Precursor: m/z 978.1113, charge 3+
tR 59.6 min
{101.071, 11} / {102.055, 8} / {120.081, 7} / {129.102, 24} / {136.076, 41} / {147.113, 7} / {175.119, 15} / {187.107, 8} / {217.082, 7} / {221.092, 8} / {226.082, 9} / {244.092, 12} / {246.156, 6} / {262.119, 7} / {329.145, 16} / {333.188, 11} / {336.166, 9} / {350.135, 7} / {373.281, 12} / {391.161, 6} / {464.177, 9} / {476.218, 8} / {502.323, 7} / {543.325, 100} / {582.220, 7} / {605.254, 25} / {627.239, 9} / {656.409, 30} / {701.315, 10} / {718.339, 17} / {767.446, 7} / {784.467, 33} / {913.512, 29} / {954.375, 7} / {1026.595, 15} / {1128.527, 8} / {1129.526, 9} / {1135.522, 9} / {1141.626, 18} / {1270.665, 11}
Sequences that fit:
1. YGENYKPM(+15.99)QYENEEDLEQLPLSAR | 99%
PTMs: oxidation on M8 | Formula: C127H190N32O46S | Precursor mass error: -3.8 ppm | Intensity explained: 65% | Backbone bonds with an ion: 14 of 23 | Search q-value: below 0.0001 | Source protein: AT01712p (Dmel\CG11125, Q6NMT8) | Protein positions: 192-215 | Observed mass: 2931.312 Da | Residues the ladder does not order: Y1-G2, K6-E13, P20-L21
Annotation: y5 at 543.325 | imm. Y at 136.076 | y7 at 784.467 | y6 at 656.409 | y8 at 913.512 | y10 at 1141.626 | y9 at 1026.595 | y1 at 175.119 | int. EN at 244.092 | y3 at 333.188 | y11 at 1270.665 | imm. Q at 101.071 | b5 at 627.239 | int. EN-H2O at 226.082 | b4 at 464.177 | b2 at 221.092 | imm. E at 102.055 | b3 at 350.135 | y7-NH3 at 767.446 | y2 at 246.156

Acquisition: The sample analysed here came from Drosophila melanogaster. Proteolytic enzyme: trypsin. Fragmentation: HCD; instrument: Q Exactive.